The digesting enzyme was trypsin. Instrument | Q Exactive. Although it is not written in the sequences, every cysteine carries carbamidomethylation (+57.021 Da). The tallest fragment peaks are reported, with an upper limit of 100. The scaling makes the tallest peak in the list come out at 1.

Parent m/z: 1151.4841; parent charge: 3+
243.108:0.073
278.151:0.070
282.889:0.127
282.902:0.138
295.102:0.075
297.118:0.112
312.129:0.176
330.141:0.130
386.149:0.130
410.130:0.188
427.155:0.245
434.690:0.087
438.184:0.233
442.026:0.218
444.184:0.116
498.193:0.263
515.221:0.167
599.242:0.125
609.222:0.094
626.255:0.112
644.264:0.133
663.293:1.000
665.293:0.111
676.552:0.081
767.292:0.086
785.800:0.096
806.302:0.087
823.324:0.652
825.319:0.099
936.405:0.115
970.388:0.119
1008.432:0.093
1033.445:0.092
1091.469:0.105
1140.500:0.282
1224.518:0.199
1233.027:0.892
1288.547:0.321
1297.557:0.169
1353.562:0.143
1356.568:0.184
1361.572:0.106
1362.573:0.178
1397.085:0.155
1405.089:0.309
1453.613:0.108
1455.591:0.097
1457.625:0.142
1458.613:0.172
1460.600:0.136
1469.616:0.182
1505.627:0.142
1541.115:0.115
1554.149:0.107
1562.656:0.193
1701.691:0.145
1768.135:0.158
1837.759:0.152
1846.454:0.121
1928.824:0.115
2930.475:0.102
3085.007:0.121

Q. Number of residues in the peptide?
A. A total of 31 residues.

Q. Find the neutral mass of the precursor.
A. 3451.430 Da, i.e. (m/z − 1.00728) × 3.

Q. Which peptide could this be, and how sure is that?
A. GGSQNAESEQPSTDLNHDQTSEGFICPQCMK
Probability correct: 99%
Alternative assignments: none found

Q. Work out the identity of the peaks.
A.
243.108 → internal QN
278.151 → y_2+
312.129 → b_4-H2O+
330.141 → b_4+
386.149 → internal CPQ
427.155 → b_5-NH3+
438.184 → y_3+
444.184 → b_5+
498.193 → b_6-NH3+
515.221 → b_6+
626.255 → b_7-H2O+
644.264 → b_7+
663.293 → y_5+
806.302 → y_6-NH3+
823.324 → y_6+
936.405 → y_7+
970.388 → b_10-H2O+
1140.500 → y_9+
1224.518 → y_21-NH3++
1233.027 → y_21++
1288.547 → y_22-NH3++
1356.568 → y_11+
1361.572 → y_23++
1405.089 → y_24++
1457.625 → y_12+
1460.600 → y_25-H2O++
1469.616 → y_25++
1837.759 → y_15+

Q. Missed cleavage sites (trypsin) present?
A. No.

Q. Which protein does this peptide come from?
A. Early endosome antigen 1 (EEA1, A0A671X967), residues 13 to 43.